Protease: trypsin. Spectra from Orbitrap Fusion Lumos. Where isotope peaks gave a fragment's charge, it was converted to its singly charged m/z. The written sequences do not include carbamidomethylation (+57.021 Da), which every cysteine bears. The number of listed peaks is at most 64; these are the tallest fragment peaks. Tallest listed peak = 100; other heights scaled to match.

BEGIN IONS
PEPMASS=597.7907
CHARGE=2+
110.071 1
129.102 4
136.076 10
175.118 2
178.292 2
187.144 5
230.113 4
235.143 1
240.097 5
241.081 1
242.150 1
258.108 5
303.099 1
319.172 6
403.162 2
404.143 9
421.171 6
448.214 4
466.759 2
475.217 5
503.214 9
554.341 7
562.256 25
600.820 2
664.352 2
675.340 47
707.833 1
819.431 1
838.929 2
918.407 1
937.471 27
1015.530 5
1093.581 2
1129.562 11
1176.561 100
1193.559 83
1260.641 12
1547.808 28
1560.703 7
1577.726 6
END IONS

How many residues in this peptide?
Length: 10 residues.

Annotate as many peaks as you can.
175.118 [y1 +R]; 319.172 [y3 +SG]; 448.214 [y4 +E]; 562.256 [y5 +N]; 675.340 [y6 +L]; 937.471 [y8 +YV]; 258.108 [b2 +QE]; 421.171 [b3 +Y]; 240.097 [b2-H2O]; 241.081 [b2-NH3]; 403.162 [b3-H2O]; 404.143 [b3-NH3]; 503.214 [b4-NH3]; 230.113 [a2]; 136.076 [Imm-Y]

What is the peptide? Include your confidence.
{"QEYVLNESGR": "99%"}

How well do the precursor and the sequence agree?
The m/z should be 597.7911 in theory, so the error is -0.7 ppm.

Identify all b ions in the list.
b2 and b3.

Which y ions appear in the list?
y1, y3, y4, y5, y6 and y8.

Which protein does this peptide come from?
Protein-glutamine gamma-glutamyltransferase K (Tgm1, Q9JLF6), residues 264 to 273.